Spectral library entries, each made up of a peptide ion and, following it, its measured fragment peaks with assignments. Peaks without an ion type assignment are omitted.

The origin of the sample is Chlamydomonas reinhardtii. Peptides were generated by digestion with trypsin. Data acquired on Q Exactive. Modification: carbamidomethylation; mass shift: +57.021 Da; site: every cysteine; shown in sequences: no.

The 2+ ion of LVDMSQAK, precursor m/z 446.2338
72.081 [36] = V immonium
86.097 [100] = L/I immonium
101.071 [3] = Q immonium
104.053 [2] = M immonium
129.103 [4] = y1-H2O
147.113 [4] = y1
185.165 [93] = a2
213.160 [16] = b2
216.098 [4] = internal-SQ
218.150 [8] = y2
219.080 [5] = internal-MS
247.074 [8] = internal-DM
328.190 [4] = b3
329.182 [3] = y3-NH3
433.241 [10] = y4
564.285 [7] = y5
679.308 [17] = y6
Certainty: 99%

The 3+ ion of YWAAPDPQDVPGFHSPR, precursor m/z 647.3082
136.076 [48] = Y immonium
159.092 [13] = W immonium
198.124 [7] = internal-PQ-CO
213.087 [23] = internal-PD
226.118 [31] = internal-PQ
258.123 [6] = internal-WA
272.172 [8] = y2
322.155 [44] = a2
329.160 [9] = internal-WAA
341.145 [37] = internal-DPQ
350.149 [52] = b2
359.203 [10] = y3
399.206 [12] = y7²⁺
421.187 [36] = b3
440.213 [20] = internal-PQDV
456.171 [6] = internal-DPQD
492.222 [6] = b4
496.265 [8] = y4
553.224 [15] = internal-PDPQD
618.809 [53] = y11²⁺
652.292 [8] = internal-PDPQDV
700.352 [7] = y6
724.847 [7] = y13²⁺
725.348 [9] = y13²⁺ 13C
797.405 [100] = y7
896.474 [18] = y8
1011.502 [16] = y9
1236.617 [14] = y11
Certainty: 99%

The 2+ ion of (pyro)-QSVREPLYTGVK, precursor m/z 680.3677
129.102 [51] = y1-H2O
130.086 [52] = y1-NH3
136.076 [56] = Y immonium
147.113 [100] = y1
246.182 [21] = y2
303.203 [28] = y3
404.250 [31] = y4
520.263 [10] = b9-H2O²⁺
567.315 [10] = y5
583.287 [20] = b5
671.365 [23] = p-H2O²⁺
777.449 [21] = y7
793.422 [48] = b7
956.485 [27] = b8
1057.522 [15] = b9
1114.550 [52] = b10
1185.625 [29] = a11
1213.626 [30] = b11
Certainty: 99%

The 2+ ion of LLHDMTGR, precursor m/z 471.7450
86.097 [45] = L/I immonium
110.072 [53] = H immonium
175.119 [5] = y1
199.181 [19] = a2
251.151 [5] = internal-LH
253.093 [10] = internal-HD
333.188 [4] = y3
358.661 [100] = y6²⁺
364.233 [5] = b3
415.203 [12] = y7²⁺
464.229 [17] = y4
579.256 [28] = y5
716.312 [7] = y6
Certainty: 99%